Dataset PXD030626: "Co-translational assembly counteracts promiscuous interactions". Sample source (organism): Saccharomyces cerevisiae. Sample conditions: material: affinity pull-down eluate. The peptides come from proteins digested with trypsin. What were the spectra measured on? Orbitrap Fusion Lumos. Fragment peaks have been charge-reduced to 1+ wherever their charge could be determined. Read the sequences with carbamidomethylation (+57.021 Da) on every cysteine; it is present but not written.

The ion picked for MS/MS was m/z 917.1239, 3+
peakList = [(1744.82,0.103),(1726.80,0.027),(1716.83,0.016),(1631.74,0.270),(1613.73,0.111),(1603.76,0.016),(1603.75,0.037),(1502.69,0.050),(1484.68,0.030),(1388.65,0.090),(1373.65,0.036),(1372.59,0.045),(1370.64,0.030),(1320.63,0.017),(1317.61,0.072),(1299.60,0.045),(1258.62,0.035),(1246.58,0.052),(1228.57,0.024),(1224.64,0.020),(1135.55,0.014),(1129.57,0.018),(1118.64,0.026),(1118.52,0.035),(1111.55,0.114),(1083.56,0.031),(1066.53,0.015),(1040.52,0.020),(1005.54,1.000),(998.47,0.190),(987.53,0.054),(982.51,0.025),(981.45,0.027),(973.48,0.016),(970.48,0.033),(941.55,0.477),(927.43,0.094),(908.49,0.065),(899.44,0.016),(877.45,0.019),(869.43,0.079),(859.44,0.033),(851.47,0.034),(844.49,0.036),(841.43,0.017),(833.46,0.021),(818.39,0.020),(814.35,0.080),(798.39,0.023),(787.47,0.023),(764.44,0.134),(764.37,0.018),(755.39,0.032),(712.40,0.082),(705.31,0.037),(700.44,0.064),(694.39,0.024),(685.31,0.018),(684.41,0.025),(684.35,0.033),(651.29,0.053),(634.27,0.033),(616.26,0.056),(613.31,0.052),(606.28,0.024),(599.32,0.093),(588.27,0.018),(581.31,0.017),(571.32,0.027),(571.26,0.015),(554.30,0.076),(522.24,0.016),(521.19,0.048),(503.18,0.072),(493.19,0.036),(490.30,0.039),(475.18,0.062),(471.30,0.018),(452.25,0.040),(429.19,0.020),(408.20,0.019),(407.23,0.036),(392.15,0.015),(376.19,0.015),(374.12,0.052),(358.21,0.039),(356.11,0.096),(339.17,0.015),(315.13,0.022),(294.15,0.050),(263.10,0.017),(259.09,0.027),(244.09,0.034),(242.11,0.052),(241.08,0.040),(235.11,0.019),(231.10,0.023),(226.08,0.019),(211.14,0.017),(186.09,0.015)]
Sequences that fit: {"EEDFIALYHQAANEIPGSPIFIM[Oxidation]K": "confident, 99%"}
PTMs: oxidation on M23
Elemental formula: C126H189N29O38S
Explained intensity: 74%
Bonds covered: 20 of 23
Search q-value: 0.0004
Species: Saccharomyces cerevisiae
Precursor neutral mass: 2748.350 Da
Interpreted peaks:
  294.15 y2 +M[Oxidation]K
  407.23 y3 +I
  554.30 y4 +F
  764.44 y6 +PI
  851.47 y7 +S
  908.49 y8 +G
  1005.54 y9 +P
  1118.64 y10 +I
  259.09 b2 +EE
  374.12 b3 +D
  521.19 b4 +F
  634.27 b5 +I
  705.31 b6 +A
  818.39 b7 +L
  981.45 b8 +Y
  1118.52 b9 +H
  1246.58 b10 +Q
  1317.61 b11 +A
  1388.65 b12 +A
  1502.69 b13 +N
  1631.74 b14 +E
  1744.82 b15 +I
  490.30 y4-CH4SO
  700.44 y6-CH4SO
  787.47 y7-CH4SO
  833.46 y7-H2O
  844.49 y8-CH4SO
  941.55 y9-CH4SO
  987.53 y9-H2O
  241.08 b2-H2O
  356.11 b3-H2O
  503.18 b4-H2O
  616.26 b5-H2O
  1228.57 b10-H2O
  1299.60 b11-H2O
  1370.64 b12-H2O
  1484.68 b13-H2O
  1613.73 b14-H2O
  1726.80 b15-H2O
  231.10 a2
  493.19 a4
  606.28 a5
  1603.75 a14
  1716.83 a15
  186.09 internal AN
  211.14 internal IP
  226.08 internal NE-H2O
  235.11 internal DF-CO
  242.11 internal PGS
  244.09 internal NE
  263.10 internal DF
  315.13 internal ANE
  339.17 internal PGSP
  358.21 internal PIF
  376.19 internal DFI
  392.15 internal EDF
  408.20 internal FIM[Oxidation]
  429.19 internal YHQ
  452.25 internal PGSPI
  471.30 internal PIFI
  599.32 internal PGSPIF